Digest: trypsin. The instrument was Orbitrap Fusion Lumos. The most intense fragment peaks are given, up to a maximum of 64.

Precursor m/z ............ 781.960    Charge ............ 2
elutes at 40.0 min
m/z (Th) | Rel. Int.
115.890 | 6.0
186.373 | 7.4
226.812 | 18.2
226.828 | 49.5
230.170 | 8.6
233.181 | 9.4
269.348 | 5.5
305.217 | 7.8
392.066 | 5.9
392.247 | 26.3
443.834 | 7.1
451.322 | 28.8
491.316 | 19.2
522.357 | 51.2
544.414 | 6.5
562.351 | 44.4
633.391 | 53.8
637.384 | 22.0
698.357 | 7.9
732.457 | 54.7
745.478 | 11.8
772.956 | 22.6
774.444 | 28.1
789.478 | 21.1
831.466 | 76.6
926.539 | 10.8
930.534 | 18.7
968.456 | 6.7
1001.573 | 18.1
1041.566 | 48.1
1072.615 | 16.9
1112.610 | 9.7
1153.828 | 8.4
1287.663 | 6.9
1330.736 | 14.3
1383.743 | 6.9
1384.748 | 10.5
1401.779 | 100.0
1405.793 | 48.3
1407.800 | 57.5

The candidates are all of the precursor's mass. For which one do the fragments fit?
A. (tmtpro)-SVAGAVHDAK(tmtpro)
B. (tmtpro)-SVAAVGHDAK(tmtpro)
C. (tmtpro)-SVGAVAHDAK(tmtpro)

Result: B, (tmtpro)-SVAAVGHDAK(tmtpro).

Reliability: 99%
Ions assigned: y1 451.322, y2 522.357, y3 637.384, y4 774.444, y5 831.466, y6 930.534, y7 1001.573, y8 1072.615, b1 392.247, b2 491.316, b3 562.351, b4 633.391, b5 732.457, b6 789.478, b7 926.539, b8 1041.566, b9 1112.610, prec-H2O²⁺ 772.956, tag ion 305.217